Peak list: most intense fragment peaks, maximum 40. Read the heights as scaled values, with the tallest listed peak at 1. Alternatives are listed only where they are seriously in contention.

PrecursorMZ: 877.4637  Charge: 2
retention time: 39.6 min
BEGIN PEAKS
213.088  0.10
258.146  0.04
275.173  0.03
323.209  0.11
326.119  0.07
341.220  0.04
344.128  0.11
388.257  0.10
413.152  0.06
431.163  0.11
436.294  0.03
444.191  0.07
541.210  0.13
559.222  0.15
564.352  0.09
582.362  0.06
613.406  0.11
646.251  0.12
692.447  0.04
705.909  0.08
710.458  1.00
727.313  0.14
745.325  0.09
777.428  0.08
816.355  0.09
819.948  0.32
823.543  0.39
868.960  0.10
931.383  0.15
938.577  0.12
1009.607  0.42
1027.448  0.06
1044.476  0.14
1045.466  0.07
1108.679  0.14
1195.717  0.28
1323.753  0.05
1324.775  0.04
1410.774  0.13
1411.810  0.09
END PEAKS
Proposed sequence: DPMSQSVADLPPKLQK
Assignment confidence: very strong
Close rivals: none close
Modified residues: none; Precursor mass error: +2.8 ppm; Protein: G protein-activated inward rectifier potassium channel 1 (KCNJ3, P48549); Protein's organism: Homo sapiens; Neutral mass: 1752.913 Da
Interpreted peaks: 710.458 = y6, 1009.607 = y9, 823.543 = y7, 819.948 = y15^2+, 1195.717 = y11, 559.222 = b5, 931.383 = b9, 727.313 = b7-H2O, 1044.476 = b10, 1108.679 = y10, 541.210 = b5-H2O, 1410.774 = y13, 646.251 = b6, 938.577 = y8, 613.406 = y5, 431.163 = b4, 344.128 = b3, 323.209 = int PPK, 388.257 = y3, 868.960 = p-NH3^2+, 213.088 = b2, 745.325 = b7, 564.352 = int PPKLQ, 816.355 = b8, 705.909 = y13^2+, 326.119 = b3-H2O, 444.191 = int PMSQ, 413.152 = b4-H2O, 1027.448 = b10-NH3, 1323.753 = y12, 258.146 = y2-NH3, 275.173 = y2, 436.294 = int LPPK

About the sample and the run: The specimen is from Homo sapiens. MS/MS fragmentation: HCD.